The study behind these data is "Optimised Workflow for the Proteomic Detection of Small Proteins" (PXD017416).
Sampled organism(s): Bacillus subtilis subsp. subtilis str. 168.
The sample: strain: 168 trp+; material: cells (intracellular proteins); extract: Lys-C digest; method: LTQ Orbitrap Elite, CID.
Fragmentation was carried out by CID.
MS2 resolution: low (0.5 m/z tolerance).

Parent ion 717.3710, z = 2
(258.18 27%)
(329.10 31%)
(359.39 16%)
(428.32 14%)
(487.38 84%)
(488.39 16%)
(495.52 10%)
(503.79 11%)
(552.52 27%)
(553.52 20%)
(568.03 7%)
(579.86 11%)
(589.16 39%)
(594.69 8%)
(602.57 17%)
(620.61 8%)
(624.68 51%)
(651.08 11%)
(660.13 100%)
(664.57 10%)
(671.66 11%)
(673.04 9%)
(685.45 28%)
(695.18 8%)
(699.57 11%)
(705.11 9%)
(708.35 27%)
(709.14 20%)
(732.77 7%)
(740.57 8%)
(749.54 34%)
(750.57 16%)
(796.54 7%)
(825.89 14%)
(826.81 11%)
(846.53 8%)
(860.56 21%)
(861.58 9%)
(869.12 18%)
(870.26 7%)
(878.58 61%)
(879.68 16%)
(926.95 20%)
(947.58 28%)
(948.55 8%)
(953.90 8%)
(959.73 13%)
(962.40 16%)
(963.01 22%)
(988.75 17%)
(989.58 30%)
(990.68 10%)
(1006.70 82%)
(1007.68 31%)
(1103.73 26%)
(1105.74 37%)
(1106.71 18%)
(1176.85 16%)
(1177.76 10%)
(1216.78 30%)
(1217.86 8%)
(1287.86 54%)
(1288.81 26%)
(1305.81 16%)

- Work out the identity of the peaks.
  660.13 -> y12++, 487.38 -> y4, 1006.70 -> y8, 878.58 -> y7, 1287.86 -> b12, 624.68 -> y11++, 589.16 -> y10++, 1105.74 -> y9, 749.54 -> y6, 329.10 -> b4, 1007.68 -> y8 isotope, 1216.78 -> b11, 685.45 -> b7, 947.58 -> b9, 258.18 -> b3, 708.35 -> parent-H2O++, 552.52 -> b10++, 1288.81 -> b12 isotope, 1103.73 -> b10, 860.56 -> y7-H2O, 1106.71 -> y9 isotope, 602.57 -> y5, 1176.85 -> y10, 750.57 -> y6 isotope, 488.39 -> y4 isotope, 879.68 -> y7 isotope, 428.32 -> b5, 1177.76 -> y10 isotope, 948.55 -> b9 isotope, 1217.86 -> b11 isotope

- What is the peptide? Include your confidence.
  DAAAVQEFDRLAK
How sure: 99%

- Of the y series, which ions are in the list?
  y4, y5, y6, y7, y8, y9, y10, y11 and y12.

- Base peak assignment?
  The ion at m/z 660.13 is y12++, corresponding to the last 12 residues (AAAVQEFDRLAK), charge 2+.